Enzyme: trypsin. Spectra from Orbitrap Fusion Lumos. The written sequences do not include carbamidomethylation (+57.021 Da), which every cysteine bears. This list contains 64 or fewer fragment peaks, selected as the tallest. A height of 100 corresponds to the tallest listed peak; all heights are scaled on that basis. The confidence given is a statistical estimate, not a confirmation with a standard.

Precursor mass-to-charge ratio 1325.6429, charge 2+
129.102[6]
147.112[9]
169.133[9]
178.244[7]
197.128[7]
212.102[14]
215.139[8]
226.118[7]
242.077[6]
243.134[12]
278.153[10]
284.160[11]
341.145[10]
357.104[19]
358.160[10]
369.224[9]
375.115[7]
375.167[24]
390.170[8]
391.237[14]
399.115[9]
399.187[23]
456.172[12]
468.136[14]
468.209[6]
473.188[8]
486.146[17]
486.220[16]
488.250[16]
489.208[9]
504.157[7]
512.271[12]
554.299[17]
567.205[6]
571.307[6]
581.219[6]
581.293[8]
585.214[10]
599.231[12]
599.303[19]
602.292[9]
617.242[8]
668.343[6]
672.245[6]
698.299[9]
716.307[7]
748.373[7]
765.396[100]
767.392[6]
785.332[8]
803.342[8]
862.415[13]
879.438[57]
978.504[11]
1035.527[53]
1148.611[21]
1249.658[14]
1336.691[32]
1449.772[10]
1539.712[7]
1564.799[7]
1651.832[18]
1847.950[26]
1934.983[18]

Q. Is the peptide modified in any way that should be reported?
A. None to report.

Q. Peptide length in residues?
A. Residues: 25.

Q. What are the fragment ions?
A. 147.112 (y1 +K), 278.153 (y2 +M), 391.237 (y3 +L), 554.299 (y4 +Y), 668.343 (y5 +N), 765.396 (y6 +P), 879.438 (y7 +N), 978.504 (y8 +V), 1035.527 (y9 +G), 1148.611 (y10 +L), 1249.658 (y11 +T), 1336.691 (y12 +S), 1449.772 (y13 +I), 1564.799 (y14 +D), 1651.832 (y15 +S), 1847.950 (y17 +PV), 1934.983 (y18 +S), 243.134 (b2 +IE), 358.160 (b3 +D), 473.188 (b4 +D), 617.242 (b6 +GS), 716.307 (b7 +V), 803.342 (b8 +S), 129.102 (y1-18), 748.373 (y6-17), 862.415 (y7-17), 599.231 (b6-18), 698.299 (b7-18), 785.332 (b8-18), 215.139 (a2), 169.133 (internal PV-28), 197.128 (internal PV), 212.102 (internal NP), 284.160 (internal VSP), 375.115 (internal DDGS), 375.167 (internal PNY), 399.187 (internal PVSD), 488.250 (internal PNYL), 489.208 (internal NPNY), 512.271 (internal PVSDI), 599.303 (internal PVSDIS)

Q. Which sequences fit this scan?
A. IEDDGSVSPVSDISTLGVNPNYLMK
Estimated confidence: 99%
Could also be: none

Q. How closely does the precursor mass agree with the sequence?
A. Since the calculated m/z is 1325.6495, the error works out to -4.9 ppm.

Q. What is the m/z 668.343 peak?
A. Assignment for m/z 668.343: y5, i.e. the last 5 residues (NYLMK), charge 1+.

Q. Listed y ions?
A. y1, y2, y3, y4, y5, y6, y7, y8, y9, y10, y11, y12, y13, y14, y15, y17 and y18.

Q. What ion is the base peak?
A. The peak at m/z 765.396 belongs to y6, i.e. the last 6 residues (PNYLMK), charge 1+.